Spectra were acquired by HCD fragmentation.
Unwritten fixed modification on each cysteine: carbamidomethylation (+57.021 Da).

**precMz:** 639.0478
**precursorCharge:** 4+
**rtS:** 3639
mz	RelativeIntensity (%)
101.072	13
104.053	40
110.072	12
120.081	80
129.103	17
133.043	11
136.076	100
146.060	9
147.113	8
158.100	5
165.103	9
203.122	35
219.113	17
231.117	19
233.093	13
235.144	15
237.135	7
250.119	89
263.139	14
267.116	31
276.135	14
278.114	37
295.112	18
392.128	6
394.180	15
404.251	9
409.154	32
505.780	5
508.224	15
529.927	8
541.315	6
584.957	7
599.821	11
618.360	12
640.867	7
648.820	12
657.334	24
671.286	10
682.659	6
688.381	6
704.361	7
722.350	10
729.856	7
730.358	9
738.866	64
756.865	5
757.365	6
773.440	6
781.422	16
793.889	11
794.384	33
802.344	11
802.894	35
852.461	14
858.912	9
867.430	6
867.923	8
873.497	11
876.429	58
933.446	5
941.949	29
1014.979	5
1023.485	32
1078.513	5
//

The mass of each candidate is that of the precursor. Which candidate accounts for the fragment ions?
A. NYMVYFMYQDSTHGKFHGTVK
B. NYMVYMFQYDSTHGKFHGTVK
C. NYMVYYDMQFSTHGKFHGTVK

NYMVYMFQYDSTHGKFHGTVK, listed as B. How many b and y ions match? 16 for A, 18 for B and 15 for C.

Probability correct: 0.99
Marked peaks: 101.072 = imm(Q), 104.053 = imm(M), 110.072 = imm(H), 120.081 = imm(F), 129.103 = y1-H2O, 136.076 = imm(Y), 147.113 = y1, 203.122 = int(MV-CO), 231.117 = int(MV), 235.144 = int(VY-CO), 250.119 = a2, 263.139 = int(VY), 267.116 = int(YM-CO), 276.135 = int(FQ), 278.114 = b2, 295.112 = int(YM), 392.128 = b3-NH3, 394.180 = int(YMV), 404.251 = y4, 409.154 = b3, 505.780 = y9++, 508.224 = b4, 541.315 = y5, 599.821 = y11++, 648.820 = y12-NH3++, 657.334 = y12++, 671.286 = b5, 682.659 = y17+++, 688.381 = y6, 729.856 = y13-H2O++, 730.358 = y13-NH3++, 738.866 = y13++, 793.889 = y14-H2O++, 794.384 = y14-NH3++, 802.894 = y14++, 867.430 = y15-H2O++, 867.923 = y15-NH3++, 873.497 = y8, 876.429 = y15++, 933.446 = y16-NH3++, 941.949 = y16++, 1023.485 = y17++